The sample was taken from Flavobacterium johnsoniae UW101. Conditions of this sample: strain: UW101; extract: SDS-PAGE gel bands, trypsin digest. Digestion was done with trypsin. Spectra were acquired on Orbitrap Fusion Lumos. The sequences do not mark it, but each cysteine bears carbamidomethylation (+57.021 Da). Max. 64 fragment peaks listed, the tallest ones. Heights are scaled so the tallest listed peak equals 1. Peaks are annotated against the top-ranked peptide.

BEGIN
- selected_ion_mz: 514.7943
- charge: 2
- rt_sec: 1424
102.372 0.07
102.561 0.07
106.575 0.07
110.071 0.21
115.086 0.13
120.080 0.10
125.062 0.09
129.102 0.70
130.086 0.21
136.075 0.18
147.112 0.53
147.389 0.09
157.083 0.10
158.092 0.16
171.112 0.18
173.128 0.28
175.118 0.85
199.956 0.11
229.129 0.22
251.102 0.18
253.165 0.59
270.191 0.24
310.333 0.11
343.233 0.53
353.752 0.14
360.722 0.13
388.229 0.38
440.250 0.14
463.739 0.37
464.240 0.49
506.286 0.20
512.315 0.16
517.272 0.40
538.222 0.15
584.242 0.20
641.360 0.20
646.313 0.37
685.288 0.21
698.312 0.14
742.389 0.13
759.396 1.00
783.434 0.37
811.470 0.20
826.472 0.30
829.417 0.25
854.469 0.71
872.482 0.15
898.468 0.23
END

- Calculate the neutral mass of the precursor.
  The calculation (m/z − 1.00728) × 2 returns 1027.574 Da.

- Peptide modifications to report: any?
  None.

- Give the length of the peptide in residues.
  A total of 9 residues.

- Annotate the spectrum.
  759.396 = y7 | 175.118 = y1 | 854.469 = b8 | 253.165 = b2-NH3 | 517.272 = y5 | 388.229 = y4 | 646.313 = y6 | 783.434 = b7 | 826.472 = a8 | 270.191 = b2 | 898.468 = y8-NH3 | 229.129 = y2-NH3 | 641.360 = b5 | 512.315 = b4 | 158.092 = y1-NH3

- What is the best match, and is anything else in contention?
  #1 LRIEEAAAR: 99%

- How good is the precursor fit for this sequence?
  m/z calculated: 514.7960. Resulting error: -3.3 ppm.

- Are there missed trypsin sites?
  1, located after R2.

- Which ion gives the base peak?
  Identity of m/z 759.396: y7 - the last 7 residues (IEEAAAR), charge 1+.

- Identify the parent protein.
  methylmalonyl-CoA mutase (Fjoh_0014, A5FP21), residues 436 to 444.